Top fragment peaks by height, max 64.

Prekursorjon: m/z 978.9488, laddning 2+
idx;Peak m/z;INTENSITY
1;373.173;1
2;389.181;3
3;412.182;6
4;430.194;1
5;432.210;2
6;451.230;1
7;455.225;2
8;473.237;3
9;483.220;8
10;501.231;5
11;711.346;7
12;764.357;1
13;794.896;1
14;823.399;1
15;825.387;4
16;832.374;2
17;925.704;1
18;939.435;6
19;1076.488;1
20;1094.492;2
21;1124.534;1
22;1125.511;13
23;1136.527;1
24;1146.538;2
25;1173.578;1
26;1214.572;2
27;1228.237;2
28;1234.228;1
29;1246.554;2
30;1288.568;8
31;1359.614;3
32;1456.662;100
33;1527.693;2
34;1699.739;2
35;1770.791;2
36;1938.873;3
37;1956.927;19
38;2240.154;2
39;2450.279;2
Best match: SVAN(deam)GAPAYWNNPYFER
Assignment confidence: 98%
Formula: C90H121N23O27; Mass error: +1.4 ppm; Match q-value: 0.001; Organism: Flavobacterium johnsoniae
Peak labels:
373.173: b4
412.182: b5-18
430.194: b5
451.230: y3
473.237: a6
483.220: b6-18
501.231: b6
711.346: y5
764.357: y12^2
825.387: y6
832.374: b9
939.435: y7
1125.511: y8
1246.554: b12
1288.568: y9
1359.614: y10
1456.662: y11
1527.693: y12
1699.739: y14
1770.791: y15

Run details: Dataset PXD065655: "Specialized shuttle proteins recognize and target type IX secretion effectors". Sample origin: Flavobacterium johnsoniae. Recorded for this sample: strain: CJ1827 (streptomycin-resistant derivative of ATCC 17061); material: cell lysate; medium: Casitone Yeast Extract (CYE); extract: anti-GFP co-immunoprecipitation after DSSO cross-linking. Peptides were generated by digestion with trypsin. MS instrument: Q Exactive Plus. Fragment peaks have been charge-reduced to 1+ wherever their charge could be determined.